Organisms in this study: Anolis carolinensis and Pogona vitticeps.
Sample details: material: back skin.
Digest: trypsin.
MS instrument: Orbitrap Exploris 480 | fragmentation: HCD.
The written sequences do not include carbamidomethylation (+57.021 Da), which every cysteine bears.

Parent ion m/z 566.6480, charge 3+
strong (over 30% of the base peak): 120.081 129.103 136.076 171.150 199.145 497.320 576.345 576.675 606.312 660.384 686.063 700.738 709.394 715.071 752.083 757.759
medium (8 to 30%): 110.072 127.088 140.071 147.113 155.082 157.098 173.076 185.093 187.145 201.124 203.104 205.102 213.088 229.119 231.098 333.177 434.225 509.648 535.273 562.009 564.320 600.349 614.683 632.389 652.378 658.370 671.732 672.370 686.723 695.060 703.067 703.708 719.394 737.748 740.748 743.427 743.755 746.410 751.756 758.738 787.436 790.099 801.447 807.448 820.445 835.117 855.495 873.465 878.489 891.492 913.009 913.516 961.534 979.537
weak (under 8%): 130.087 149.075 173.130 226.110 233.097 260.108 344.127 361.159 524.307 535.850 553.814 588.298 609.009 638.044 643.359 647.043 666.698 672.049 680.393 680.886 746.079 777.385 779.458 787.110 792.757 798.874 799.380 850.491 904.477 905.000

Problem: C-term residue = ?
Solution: Lysine, K.

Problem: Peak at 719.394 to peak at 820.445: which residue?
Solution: Measured gap 101.051 versus residue mass 101.048: a match to threonine (T).

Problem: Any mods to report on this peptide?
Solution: Modifications to report: none.

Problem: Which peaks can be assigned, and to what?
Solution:
- 147.113: y1 +K
- 333.177: y3 +GE
- 434.225: y4 +T
- 535.273: y5 +T
- 606.312: y6 +A
- 719.394: y7 +I
- 820.445: y8 +T
- 497.320: b4
- 660.384: b5 +Y
- 807.448: b6 +F
- 878.489: b7 +A
- 979.537: b8 +T
- 129.103: y1-18
- 130.087: y1-17
- 588.298: y6-18
- 873.465: y9-18
- 120.081: b2-17^2
- 643.359: b5-17
- 961.534: b8-18
- 632.389: a5
- 779.458: a6
- 850.491: a7
- 136.076: imm Y

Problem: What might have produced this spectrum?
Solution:
* RVIQYFATIATTGEK (secure, 99%)

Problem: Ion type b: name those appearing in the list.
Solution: b4, b5, b6, b7 and b8.

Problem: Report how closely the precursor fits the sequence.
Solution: The theoretical m/z is 566.6455, which gives an error of +4.3 ppm.

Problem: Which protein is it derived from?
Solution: Myosin-4 (LOC110075082, A0ABM5FM99, Pogona vitticeps), residues 191 to 205.